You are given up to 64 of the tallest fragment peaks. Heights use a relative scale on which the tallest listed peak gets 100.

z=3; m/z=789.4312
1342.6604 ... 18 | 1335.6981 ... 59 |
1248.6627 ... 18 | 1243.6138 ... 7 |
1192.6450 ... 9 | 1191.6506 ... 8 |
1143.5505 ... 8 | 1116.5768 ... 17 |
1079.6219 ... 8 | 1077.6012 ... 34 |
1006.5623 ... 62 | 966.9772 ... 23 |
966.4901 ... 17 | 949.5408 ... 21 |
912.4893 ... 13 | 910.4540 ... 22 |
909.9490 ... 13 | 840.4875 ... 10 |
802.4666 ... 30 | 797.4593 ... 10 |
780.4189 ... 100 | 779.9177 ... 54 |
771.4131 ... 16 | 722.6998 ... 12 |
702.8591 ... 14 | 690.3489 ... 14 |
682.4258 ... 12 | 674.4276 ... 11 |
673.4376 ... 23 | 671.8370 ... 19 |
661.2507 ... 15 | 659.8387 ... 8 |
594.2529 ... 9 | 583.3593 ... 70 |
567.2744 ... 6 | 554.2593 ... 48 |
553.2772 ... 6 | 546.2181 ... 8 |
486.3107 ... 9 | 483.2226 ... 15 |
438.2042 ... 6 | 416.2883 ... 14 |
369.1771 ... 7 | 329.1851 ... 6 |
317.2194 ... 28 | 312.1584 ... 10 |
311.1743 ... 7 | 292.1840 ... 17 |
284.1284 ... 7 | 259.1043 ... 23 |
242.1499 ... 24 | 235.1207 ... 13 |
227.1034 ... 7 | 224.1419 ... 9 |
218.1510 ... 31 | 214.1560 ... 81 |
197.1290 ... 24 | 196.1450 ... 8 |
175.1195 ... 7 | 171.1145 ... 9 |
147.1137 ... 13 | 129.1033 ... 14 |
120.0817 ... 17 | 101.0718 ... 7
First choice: AVLTDLNILAPEGFDDVPPITR
ID confidence: 90%
Chemical formula: C107H172N26O34
Mass error: +8.0 ppm
Backbone bonds with an ion: 10 of 21
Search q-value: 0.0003
From protein: Anthranilate synthase component I (C3Y92_17745, A0A4P6HU30)
Residues: 92-113
Measured neutral mass: 2365.272 Da
Fragment ions:
175.1195	y1+ +R
486.3107	y4+ +PIT
583.3593	y5+ +P
292.1840	y5++
682.4258	y6+ +V
797.4593	y7+ +D
912.4893	y8+ +D
1116.5768	y10+ +GF
1342.6604	y12+ +PE
671.8370	y12++
171.1145	b2+ +AV
840.4875	b8+
780.4189	y7-NH3+
284.1284	PEG internal
312.1584	DVP internal
661.2507	PEGFDD internal
120.0817	F immonium
Probable co-eluting peptide: QISGNAGFEGSIVVAK, 2+, precursor 788.93. Ions: y1+ 147.1137, y2+ 218.1510, b2+ 242.1499, y3+ 317.2194, b3+ 329.1851, y4+ 416.2883, y8+ 802.4666, y9+ 949.5408, y10+ 1006.5623, y11+ 1077.6012, y12+ 1191.6506, y13+ 1248.6627, y14+ 1335.6981

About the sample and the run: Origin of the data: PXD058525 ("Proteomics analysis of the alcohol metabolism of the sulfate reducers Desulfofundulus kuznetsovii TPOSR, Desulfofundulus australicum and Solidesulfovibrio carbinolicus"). Conditions of this sample: material: cells; genotype: wild type; treatment: electron donor: methanol; dose: 20 mM; medium: sulfate basal medium with cobalt and vitamin B12; time: mid-exponential phase. Proteolysis was carried out with trypsin. The mass spectrometer used was Orbitrap Exploris 480, with HCD as the fragmentation method.